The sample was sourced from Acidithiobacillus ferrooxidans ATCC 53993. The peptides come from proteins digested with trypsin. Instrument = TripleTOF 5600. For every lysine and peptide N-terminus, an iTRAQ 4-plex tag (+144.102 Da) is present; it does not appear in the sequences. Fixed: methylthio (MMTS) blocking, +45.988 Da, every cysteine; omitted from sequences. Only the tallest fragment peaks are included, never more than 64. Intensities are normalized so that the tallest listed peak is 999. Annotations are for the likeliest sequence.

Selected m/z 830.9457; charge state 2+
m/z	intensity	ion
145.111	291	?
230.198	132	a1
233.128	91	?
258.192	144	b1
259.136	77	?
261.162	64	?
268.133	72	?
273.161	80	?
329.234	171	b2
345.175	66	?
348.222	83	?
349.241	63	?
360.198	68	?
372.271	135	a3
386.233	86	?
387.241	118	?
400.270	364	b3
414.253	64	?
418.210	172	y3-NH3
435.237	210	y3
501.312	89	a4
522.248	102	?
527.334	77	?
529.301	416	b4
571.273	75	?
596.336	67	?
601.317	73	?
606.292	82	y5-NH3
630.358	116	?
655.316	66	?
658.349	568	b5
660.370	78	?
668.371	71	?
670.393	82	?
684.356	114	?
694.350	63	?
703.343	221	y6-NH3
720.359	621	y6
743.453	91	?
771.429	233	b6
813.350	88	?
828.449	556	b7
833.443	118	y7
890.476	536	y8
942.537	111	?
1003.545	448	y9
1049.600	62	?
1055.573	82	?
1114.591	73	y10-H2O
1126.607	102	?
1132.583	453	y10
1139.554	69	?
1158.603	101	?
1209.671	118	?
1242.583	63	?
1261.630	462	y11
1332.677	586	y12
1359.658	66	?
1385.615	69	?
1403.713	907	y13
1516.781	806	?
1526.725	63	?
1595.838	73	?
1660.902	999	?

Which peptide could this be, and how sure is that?
LAAEELGLPTSPYR (99%)

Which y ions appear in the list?
y3, y6, y7, y8, y9, y10, y11, y12 and y13.

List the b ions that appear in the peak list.
b1, b2, b3, b4, b5, b6 and b7.

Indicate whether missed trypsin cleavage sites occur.
It has none.